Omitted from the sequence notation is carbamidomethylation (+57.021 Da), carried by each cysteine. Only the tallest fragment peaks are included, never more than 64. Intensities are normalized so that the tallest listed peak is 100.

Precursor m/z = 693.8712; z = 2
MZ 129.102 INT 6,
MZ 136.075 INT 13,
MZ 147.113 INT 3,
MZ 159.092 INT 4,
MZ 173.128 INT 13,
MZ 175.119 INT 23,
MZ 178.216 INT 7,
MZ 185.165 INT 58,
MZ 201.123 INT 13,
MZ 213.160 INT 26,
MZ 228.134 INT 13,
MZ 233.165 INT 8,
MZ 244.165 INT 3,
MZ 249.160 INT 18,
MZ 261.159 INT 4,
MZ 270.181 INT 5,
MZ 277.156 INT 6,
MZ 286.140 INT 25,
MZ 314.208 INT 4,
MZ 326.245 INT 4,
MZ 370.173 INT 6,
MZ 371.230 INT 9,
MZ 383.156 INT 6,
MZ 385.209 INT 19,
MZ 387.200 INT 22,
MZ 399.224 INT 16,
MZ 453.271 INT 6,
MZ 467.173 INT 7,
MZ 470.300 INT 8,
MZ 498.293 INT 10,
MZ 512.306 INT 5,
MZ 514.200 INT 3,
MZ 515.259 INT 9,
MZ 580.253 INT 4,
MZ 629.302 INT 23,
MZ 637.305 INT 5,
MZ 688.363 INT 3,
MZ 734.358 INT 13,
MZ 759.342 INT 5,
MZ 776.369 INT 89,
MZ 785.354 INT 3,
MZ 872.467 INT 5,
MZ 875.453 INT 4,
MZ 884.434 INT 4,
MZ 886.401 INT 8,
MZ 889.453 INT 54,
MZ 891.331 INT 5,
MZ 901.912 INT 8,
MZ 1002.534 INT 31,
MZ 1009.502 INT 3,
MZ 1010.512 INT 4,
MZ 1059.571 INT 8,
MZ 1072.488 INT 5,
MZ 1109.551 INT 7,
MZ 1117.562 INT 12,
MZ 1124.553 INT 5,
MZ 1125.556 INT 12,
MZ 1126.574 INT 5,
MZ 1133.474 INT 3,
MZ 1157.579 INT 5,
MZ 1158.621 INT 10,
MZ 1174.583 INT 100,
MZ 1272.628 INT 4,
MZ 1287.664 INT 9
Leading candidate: VLGDLIFNQPDR [near certain, 99%]
PTMs: none | Monoisotopic mass: 1385.7303 Da | Error: -1.8 ppm | Share of listed intensity explained: 67% | Cleavages seen: 10 of 11 | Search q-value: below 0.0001 | Source protein: Dephospho-CoA kinase domain-containing protein (DCAKD, Q8WVC6) | Residues the ladder does not order: P10-D11
Annotated peaks: 175.119 y1 | 185.165 a2 | 213.160 b2 | 233.165 IF-CO internal | 261.159 IF internal | 270.181 b3 | 286.140 LGD internal | 370.173 y3-NH3 | 385.209 b4 | 387.200 y3 | 399.224 LGDL internal | 470.300 a5 | 498.293 b5 | 515.259 y4 | 629.302 y5 | 759.342 y6-NH3 | 776.369 y6 | 889.453 y7 | 1002.534 y8 | 1117.562 y9 | 1174.583 y10 | 1287.664 y11

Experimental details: Source species: Homo sapiens. The peptides come from proteins digested with trypsin. Acquisition instrument: Orbitrap Fusion Lumos.